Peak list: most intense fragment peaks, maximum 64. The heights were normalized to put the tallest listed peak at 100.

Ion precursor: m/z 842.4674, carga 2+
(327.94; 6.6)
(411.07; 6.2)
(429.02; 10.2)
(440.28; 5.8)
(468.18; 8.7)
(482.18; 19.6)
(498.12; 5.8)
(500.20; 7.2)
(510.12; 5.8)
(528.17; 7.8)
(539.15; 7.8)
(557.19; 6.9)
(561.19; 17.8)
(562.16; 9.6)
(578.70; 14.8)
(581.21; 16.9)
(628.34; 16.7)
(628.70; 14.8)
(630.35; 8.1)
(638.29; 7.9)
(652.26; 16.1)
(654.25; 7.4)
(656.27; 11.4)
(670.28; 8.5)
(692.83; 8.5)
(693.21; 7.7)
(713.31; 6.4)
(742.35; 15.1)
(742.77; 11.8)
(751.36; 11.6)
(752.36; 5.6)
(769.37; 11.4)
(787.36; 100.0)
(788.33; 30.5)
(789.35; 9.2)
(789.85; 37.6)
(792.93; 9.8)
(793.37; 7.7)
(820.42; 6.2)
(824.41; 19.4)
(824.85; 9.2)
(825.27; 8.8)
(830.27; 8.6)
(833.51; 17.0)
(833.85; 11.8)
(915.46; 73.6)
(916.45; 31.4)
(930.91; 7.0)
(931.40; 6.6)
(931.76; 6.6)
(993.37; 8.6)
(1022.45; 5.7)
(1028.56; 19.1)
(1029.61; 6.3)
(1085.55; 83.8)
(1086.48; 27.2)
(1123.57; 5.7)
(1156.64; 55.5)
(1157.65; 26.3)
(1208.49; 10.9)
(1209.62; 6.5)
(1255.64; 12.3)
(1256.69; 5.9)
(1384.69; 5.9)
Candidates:
* VTVEVAGIKPETGVER [99%]
PTMs: none | Formula: C73H126N20O25 | Theoretical neutral mass: 1682.9203 Da | Error: -0.0 ppm | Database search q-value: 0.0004 | Order not fixed by the main ion series: P10-E11, T12-R16
Interpreted peaks: 787.36 (y7), 1085.55 (y10), 915.46 (y8), 1156.64 (y11), 916.45 (y8 isotope), 788.33 (y7 isotope), 1086.48 (y10 isotope), 1157.65 (y11 isotope), 1028.56 (y9), 561.19 (y5), 833.51 (prec-H2O++), 581.21 (b6-H2O), 628.34 (a7 or y12++), 742.35 (y14++), 578.70 (y11++), 1255.64 (y12), 751.36 (b8-H2O), 769.37 (b8), 656.27 (b7), 792.93 (y15++), 692.83 (y13++), 638.29 (b7-H2O), 528.17 (b5), 500.20 (a5), 1029.61 (y9 isotope), 411.07 (b4-H2O), 1256.69 (y12 isotope), 1384.69 (y13), 510.12 (b5-H2O), 1123.57 (b11), 752.36 (b8-H2O isotope)

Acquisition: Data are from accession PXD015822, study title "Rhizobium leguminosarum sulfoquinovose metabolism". The sample is from Rhizobium cf. leguminosarum. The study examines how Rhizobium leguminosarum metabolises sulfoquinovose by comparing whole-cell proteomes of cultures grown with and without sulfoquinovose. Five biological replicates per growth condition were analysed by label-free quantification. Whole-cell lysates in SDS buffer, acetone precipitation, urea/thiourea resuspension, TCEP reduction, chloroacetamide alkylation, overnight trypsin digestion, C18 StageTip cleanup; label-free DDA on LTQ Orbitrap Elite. Sample conditions: material: whole cell lysate; treatment: sulfoquinovose. Enzyme used for proteolysis: trypsin. The spectra come from LTQ Orbitrap Elite, and fragmentation was by CID. Low-resolution MS/MS; allow 0.5 m/z on fragment masses.